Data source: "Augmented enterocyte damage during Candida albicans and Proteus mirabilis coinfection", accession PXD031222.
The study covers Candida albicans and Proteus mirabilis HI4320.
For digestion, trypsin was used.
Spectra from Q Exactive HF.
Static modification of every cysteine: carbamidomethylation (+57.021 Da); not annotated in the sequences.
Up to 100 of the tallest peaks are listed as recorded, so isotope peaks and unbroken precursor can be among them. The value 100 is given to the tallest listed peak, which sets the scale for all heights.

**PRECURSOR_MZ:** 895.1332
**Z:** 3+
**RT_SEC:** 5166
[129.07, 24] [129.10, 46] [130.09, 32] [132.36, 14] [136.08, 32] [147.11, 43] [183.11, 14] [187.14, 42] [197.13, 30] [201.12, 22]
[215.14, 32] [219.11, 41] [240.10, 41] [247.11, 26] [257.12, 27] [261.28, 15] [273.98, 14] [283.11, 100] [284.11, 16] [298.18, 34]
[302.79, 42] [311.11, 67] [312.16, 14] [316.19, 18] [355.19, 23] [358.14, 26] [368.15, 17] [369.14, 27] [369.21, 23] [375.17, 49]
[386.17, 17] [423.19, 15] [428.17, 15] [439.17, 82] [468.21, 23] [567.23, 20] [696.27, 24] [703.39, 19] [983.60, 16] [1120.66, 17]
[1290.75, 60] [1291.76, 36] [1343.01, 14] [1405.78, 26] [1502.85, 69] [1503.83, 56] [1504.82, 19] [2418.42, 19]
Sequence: M[+15.9949]YQQEVTITAPN[+0.9840]GLHTRPAAQLVK (fairly confident)
Mods: oxidation on M1 and deamidation on N12; Molecular formula: C117H191N33O37S; Monoisotopic mass: 2682.3799 Da; Precursor error: -0.8 ppm; Share of listed intensity explained: 68%; Organism: Proteus mirabilis; Measured neutral mass: 2682.378 Da; Order not fixed by the main ion series: M1-Y2, V6-A10, G13-L14, T16-V23
Ion assignments: [(129.10, "y1-18"), (130.09, "y1-17"), (136.08, "Y immonium"), (147.11, "y1"), (183.11, "int VT-18"), (187.14, "int TI-28"), (197.13, "int TI-18"), (201.12, "int VT"), (215.14, "int TI"), (247.11, "b2-64"), (257.12, "int QQ"), (283.11, "a2"), (284.11, "a2+i"), (298.18, "int TIT-18"), (311.11, "b2"), (316.19, "int TIT"), (375.17, "b3-64"), (386.17, "int QQE"), (439.17, "b3"), (567.23, "b4"), (696.27, "b5"), (703.39, "y13^2"), (983.60, "y9"), (1120.66, "y10"), (1290.75, "y12"), (1291.76, "y12+i"), (1405.78, "y13"), (1502.85, "y14")]